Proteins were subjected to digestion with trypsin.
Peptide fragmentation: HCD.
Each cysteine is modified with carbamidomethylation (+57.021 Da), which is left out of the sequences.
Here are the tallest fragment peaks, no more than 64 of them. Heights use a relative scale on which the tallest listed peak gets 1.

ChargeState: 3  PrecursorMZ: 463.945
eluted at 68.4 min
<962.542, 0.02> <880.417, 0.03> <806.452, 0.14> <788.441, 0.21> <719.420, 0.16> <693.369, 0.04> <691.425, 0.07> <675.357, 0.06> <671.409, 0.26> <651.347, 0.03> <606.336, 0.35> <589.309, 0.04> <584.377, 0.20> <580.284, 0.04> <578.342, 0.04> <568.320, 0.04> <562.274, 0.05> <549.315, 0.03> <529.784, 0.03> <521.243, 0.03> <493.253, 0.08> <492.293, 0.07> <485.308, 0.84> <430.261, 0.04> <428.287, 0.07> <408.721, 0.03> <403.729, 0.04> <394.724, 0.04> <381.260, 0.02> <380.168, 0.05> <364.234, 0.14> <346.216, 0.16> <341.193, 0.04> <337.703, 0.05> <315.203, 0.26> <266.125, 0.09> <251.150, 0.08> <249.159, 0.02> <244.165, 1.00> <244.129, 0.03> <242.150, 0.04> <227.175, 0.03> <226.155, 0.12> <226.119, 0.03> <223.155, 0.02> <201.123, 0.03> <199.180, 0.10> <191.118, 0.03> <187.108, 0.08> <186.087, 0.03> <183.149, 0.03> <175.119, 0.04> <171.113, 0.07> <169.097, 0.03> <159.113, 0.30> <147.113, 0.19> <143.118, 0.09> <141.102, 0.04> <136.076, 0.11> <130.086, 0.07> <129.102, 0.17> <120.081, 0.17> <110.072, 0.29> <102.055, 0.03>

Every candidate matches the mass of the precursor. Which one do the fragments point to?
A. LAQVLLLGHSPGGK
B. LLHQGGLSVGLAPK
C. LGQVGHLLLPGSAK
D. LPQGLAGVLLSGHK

(B)

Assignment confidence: high
Peaks accounted for: 147.113 y1, 244.165 y2, 315.203 y3, 428.287 y4, 485.308 y5, 584.377 y6, 671.409 y7, 227.175 b2, 364.234 b3, 492.293 b4, 549.315 b5, 606.336 b6, 719.420 b7, 806.452 b8, 403.729 b8^2+, 962.542 b10, 129.102 y1-18, 130.086 y1-17, 226.155 y2-18, 589.309 b6-17, 788.441 b8-18, 394.724 b8-18^2+, 199.180 a2, 578.342 a6, 691.425 a7, 141.102 int. AP-28, 143.118 int. GL-28, 159.113 int. SV-28, 169.097 int. AP, 171.113 int. GL, 186.087 int. QG, 187.108 int. SV, 201.123 int. LS, 223.155 int. LH-28, 226.119 int. SVG-18, 242.150 int. GLA, 244.129 int. SVG, 251.150 int. LH, 266.125 int. HQ, 380.168 int. HQGG, 110.072 immonium H